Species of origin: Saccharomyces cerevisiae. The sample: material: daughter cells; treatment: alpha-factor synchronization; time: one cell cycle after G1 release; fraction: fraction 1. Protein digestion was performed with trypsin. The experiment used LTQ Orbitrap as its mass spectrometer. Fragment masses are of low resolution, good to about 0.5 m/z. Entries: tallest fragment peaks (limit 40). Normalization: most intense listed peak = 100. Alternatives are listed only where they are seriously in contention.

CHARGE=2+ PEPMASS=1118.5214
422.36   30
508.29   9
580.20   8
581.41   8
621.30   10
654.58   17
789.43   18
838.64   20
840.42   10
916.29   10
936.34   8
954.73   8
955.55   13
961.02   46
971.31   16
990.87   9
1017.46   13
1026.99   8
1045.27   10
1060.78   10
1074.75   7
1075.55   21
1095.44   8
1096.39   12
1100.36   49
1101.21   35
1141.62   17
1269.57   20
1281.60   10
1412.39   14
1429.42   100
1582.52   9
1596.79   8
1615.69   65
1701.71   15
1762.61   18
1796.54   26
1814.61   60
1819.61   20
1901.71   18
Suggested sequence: DSITGFWC(+57.02)QGEDWLISTSK(+6.02) (secure)
Chemical formula: C93[13C]6H144N24O33S; Calculated monoisotopic mass: 2235.0250 Da; Intensity explained: 50%; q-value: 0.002; Species: Saccharomyces cerevisiae; Measured neutral mass: 2235.028 Da; Residues the ladder does not order: G10-E11, L14-K19
Peak annotations:
422.36   30 (?)
508.29   9 (?)
580.20   8 (?)
581.41   8 (?)
621.30   10 (b6)
654.58   17 (y6)
789.43   18 (b7-H2O)
838.64   20 (?)
840.42   10 (y7)
916.29   10 (?)
936.34   8 (?)
954.73   8 (?)
955.55   13 (y8)
961.02   46 (y16^2+)
971.31   16 (?)
990.87   9 (?)
1017.46   13 (y17^2+)
1026.99   8 (?)
1045.27   10 (?)
1060.78   10 (y18^2+)
1074.75   7 (?)
1075.55   21 (?)
1095.44   8 (b9)
1096.39   12 (?)
1100.36   49 (?)
1101.21   35 (?)
1141.62   17 (y10)
1269.57   20 (y11)
1281.60   10 (b11)
1412.39   14 (?)
1429.42   100 (y12)
1582.52   9 (b13)
1596.79   8 (?)
1615.69   65 (y13)
1701.71   15 (?)
1762.61   18 (y14)
1796.54   26 (?)
1814.61   60 (?)
1819.61   20 (y15)
1901.71   18 (?)